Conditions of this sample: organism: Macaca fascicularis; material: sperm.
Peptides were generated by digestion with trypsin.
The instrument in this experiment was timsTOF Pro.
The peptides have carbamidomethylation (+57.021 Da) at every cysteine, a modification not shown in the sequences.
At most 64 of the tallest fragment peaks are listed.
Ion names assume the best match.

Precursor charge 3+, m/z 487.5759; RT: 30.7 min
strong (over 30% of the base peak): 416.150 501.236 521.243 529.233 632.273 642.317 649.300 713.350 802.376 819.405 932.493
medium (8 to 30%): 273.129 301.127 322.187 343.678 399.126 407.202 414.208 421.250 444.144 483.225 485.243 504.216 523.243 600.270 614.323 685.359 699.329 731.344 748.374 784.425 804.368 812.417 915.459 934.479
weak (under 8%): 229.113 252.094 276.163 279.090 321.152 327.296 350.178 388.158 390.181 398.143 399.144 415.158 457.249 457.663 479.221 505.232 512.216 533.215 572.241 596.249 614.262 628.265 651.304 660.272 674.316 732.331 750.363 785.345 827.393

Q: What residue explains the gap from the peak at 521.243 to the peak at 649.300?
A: The difference is 128.057, which corresponds to glutamine (Q), residue mass 128.059.

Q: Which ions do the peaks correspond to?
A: 276.163 is y2 | 407.202 is y3 | 521.243 is y4 | 649.300 is y5 | 748.374 is y6 | 819.405 is y7 | 932.493 is y8 | 674.316 is y11^2+ | 229.113 is b2 | 529.233 is b4 | 642.317 is b5 | 713.350 is b6 | 812.417 is b7 | 504.216 is y4-NH3 | 632.273 is y5-NH3 | 731.344 is y6-NH3 | 802.376 is y7-NH3 | 915.459 is y8-NH3 | 501.236 is a4 | 614.323 is a5 | 685.359 is a6 | 784.425 is a7 | 273.129 is int. YH-CO | 301.127 is int. YH | 414.208 is int. YHI | 416.150 is int. DYH | 421.250 is int. HIAV | 485.243 is int. YHIA

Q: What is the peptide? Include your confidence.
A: LDYHIAVQNMTR
Confidence in the match: very strong, 99%
Competing matches: n/a

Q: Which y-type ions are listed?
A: y2, y3, y4, y5, y6, y7, y8 and y11.